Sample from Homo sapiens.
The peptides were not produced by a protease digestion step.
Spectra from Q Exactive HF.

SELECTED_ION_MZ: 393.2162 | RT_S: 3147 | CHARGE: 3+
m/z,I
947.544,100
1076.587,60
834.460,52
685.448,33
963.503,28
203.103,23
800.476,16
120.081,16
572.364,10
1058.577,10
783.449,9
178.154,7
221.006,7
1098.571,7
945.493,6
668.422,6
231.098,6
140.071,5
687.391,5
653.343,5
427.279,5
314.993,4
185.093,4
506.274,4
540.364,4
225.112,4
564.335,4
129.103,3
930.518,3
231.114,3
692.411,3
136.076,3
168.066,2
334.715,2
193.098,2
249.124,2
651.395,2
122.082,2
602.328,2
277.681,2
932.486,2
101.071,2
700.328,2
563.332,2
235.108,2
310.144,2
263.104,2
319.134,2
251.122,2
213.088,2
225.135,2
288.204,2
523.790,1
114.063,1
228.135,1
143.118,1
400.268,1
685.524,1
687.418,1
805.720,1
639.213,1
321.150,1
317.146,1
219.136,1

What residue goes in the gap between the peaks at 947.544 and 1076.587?
The distance between the peaks is 129.043, which fits the residue mass of glutamate (E), 129.043.

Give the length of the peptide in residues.
The peptide is 9 residues long.

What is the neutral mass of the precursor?
The m/z less the proton mass (1.00728), all multiplied by 3, is 1176.627 Da.

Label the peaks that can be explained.
288.204 = y2, 685.448 = y5, 800.476 = y6, 947.544 = y7, 1076.587 = y8, 231.098 = b2, 427.279 = y3-NH3, 540.364 = y4-NH3, 668.422 = y5-NH3, 334.715 = y5-NH3++, 783.449 = y6-NH3, 930.518 = y7-NH3, 1058.577 = y8-H2O, 213.088 = b2-H2O, 203.103 = a2, 235.108 = int FD-CO, 263.104 = int FD, 101.071 = Q immonium, 120.081 = F immonium

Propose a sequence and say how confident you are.
TEFDQLRRL (0.99)

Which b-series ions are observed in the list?
b2.